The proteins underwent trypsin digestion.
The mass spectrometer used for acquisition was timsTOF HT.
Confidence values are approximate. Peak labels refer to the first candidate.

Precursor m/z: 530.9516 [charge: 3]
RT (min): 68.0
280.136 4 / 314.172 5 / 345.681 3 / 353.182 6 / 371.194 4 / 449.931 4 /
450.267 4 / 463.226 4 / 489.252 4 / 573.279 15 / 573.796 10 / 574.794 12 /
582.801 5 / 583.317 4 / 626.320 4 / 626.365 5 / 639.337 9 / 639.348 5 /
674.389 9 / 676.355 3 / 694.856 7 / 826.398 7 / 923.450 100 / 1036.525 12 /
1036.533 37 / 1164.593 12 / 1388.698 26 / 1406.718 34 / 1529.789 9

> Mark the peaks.
b3	314.172
int(EIQ-H2O)	353.182
int(EIQ)	371.194
y3	489.252
y9-H2O^2+	573.796
y9^2+	582.801
y4	626.320
y10^2+	639.337
y11-H2O^2+	694.856
y6	826.398
y7	923.450
y8	1036.533
y9	1164.593
y11-H2O	1388.698
y11	1406.718

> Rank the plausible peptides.
  ALEIQLPAEHWQR: 99%